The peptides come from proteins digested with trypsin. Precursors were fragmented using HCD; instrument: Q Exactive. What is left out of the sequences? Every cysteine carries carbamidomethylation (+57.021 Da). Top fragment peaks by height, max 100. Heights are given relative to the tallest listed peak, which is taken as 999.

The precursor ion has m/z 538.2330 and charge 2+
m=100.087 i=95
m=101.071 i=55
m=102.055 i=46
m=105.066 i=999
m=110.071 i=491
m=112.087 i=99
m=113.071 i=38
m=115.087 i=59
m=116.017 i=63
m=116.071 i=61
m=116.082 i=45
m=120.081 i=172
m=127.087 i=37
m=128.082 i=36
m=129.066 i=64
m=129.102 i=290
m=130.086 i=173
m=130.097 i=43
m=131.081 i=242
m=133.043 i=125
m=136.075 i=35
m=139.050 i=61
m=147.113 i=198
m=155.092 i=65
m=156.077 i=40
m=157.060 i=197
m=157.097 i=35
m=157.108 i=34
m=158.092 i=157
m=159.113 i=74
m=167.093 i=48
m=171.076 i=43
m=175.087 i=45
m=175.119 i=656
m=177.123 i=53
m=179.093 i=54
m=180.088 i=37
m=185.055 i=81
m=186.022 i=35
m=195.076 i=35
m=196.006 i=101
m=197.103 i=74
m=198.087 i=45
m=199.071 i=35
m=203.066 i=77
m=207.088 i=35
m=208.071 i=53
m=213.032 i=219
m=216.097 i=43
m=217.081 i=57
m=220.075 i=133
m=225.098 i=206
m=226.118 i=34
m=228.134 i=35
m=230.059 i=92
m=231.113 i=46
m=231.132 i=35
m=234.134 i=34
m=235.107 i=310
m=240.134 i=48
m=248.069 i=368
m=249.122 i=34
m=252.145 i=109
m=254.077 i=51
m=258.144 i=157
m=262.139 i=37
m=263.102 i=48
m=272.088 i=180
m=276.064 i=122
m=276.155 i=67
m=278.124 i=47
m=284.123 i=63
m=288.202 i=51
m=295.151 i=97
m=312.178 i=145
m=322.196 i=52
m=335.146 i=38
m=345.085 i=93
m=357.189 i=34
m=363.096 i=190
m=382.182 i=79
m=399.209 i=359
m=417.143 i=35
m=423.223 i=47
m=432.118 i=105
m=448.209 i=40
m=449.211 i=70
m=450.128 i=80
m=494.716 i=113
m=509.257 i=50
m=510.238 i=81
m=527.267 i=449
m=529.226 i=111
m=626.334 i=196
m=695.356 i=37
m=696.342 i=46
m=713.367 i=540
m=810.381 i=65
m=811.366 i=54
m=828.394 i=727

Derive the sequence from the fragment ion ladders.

The precursor at m/z 538.2330 with charge 2+ has a neutral mass of 1074.451 Da.

We read the y series from the C-terminus, starting from water plus a proton (19.018):
y1 175.119: +156.101 = R
y2 312.178: +137.059 = H
y3 399.209: +87.031 = S
y4 527.267: +128.058 = Q
y5 626.334: +99.067 = V
y6 713.367: +87.033 = S
y7 828.394: +115.027 = D
Delta (MH+ - last y): 247.06 = a gap that fits C(+57.02) + S (order open)

b ions in order from the N-terminus, measured from a proton (1.007):
b2 248.069: +247.062 = a gap that fits C(+57.02) + S (order open)
b3 363.096: +115.027 = D
b4 450.128: +87.032 = S

Putting the steps together: <gap 247.062>DSVQSHR. This is not a full sequence.

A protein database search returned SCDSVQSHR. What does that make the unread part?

247.062 Da is SC(cam), whose residues add up to 247.063.
The whole peptide comes to 1074.451 Da, against 1074.451 measured.

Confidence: confident, 99%
Fragment matches: 101.071: imm Q, 110.071: imm H, 112.087: imm R-NH3, 133.043: imm C(cam), 157.108: y1-H2O, 158.092: y1-NH3, 175.119: y1, 185.055: int DS-H2O, 197.103: int SH-CO, 198.087: int QS-H2O, 203.066: int DS, 207.088: int SH-H2O, 216.097: int QS, 220.075: a2, 225.098: int SH, 228.134: int VQ, 230.059: b2-H2O, 248.069: b2, 276.064: int CD, 295.151: y2-NH3, 312.178: y2, 345.085: b3-H2O, 357.189: y6(2+), 363.096: b3, 382.182: y3-NH3, 399.209: y3, 432.118: b4-H2O, 450.128: b4, 494.716: y8(2+), 509.257: y4-H2O, 510.238: y4-NH3, 527.267: y4, 529.226: p-H2O(2+), 626.334: y5, 695.356: y6-H2O, 696.342: y6-NH3, 713.367: y6, 810.381: y7-H2O, 811.366: y7-NH3, 828.394: y7